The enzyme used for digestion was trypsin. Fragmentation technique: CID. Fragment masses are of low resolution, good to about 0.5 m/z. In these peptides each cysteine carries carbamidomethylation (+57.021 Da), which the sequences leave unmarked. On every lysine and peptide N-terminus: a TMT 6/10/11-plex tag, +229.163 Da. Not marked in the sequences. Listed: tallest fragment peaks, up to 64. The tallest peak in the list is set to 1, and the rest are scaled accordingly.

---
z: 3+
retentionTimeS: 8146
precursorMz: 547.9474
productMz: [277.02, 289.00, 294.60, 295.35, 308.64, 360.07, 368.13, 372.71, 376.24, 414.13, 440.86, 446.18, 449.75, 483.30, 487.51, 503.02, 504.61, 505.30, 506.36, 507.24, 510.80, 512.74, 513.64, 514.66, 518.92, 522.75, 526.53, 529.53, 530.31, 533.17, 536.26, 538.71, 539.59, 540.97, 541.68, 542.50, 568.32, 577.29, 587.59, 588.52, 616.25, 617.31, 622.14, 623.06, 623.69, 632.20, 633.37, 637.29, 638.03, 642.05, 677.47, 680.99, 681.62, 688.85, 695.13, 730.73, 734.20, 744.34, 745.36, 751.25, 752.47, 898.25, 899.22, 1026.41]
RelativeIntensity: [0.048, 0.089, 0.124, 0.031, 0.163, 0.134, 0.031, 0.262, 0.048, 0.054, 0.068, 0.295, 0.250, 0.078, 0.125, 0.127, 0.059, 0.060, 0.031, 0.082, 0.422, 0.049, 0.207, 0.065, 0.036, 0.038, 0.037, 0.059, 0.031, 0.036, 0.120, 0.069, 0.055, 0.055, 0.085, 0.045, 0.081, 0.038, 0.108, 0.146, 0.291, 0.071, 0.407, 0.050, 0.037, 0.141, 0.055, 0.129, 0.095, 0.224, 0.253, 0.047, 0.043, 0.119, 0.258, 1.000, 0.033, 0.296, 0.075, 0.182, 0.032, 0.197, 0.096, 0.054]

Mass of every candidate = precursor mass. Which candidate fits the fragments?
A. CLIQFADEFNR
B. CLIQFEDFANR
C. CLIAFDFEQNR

B, i.e. CLIQFEDFANR.

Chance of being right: 0.99
Peaks accounted for: y2 289.00; y3 360.07; b4(2+) 372.71; y6(2+) 376.24; b5(2+) 446.18; y7(2+) 449.75; b2 503.02; y4 507.24; b6(2+) 510.80; y8(2+) 513.64; b7(2+) 568.32; b3 616.25; b3 isotope 617.31; y5 622.14; y5 isotope 623.06; b8(2+) 642.05; b9(2+) 677.47; b4 744.34; b4 isotope 745.36; y6 751.25; y7 898.25; y7 isotope 899.22; y8 1026.41